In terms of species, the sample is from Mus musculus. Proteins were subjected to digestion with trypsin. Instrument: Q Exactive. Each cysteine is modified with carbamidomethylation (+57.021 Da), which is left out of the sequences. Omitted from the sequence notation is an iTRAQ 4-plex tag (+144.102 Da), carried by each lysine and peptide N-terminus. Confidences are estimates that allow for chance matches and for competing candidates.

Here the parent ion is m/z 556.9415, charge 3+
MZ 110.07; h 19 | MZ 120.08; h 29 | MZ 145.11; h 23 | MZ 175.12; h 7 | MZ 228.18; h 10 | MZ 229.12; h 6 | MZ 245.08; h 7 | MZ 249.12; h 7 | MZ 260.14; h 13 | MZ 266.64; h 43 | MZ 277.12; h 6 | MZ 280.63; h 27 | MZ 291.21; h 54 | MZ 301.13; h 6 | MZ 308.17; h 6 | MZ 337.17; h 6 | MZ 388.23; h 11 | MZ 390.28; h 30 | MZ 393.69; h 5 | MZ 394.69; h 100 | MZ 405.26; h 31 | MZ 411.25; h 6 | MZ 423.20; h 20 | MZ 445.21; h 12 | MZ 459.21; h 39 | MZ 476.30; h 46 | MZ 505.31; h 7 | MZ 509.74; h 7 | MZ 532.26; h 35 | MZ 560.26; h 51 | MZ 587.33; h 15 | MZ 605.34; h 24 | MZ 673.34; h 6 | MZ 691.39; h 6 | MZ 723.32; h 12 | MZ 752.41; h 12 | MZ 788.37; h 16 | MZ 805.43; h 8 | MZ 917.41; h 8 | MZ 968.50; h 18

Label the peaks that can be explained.
291.21: y1 +K, 405.26: y2 +N, 476.30: y3 +A, 605.34: y4 +E, 752.41: y5 +F, 260.14: b1 +D, 423.20: b2 +Y, 560.26: b3 +H, 280.63: b3 2+, 673.34: b4 +L, 337.17: b4 2+, 788.37: b5 +D, 394.69: b5 2+, 917.41: b6 +E, 459.21: b6 2+, 388.23: y2-NH3, 587.33: y4-H2O, 532.26: a3, 229.12: internal LD, 245.08: internal DE, 249.12: internal EF-CO, 277.12: internal EF, 301.13: internal YH, 110.07: imm H, 120.08: imm F, 145.11: tag ion

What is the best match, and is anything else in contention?
DYHLDEFEANK, 0.99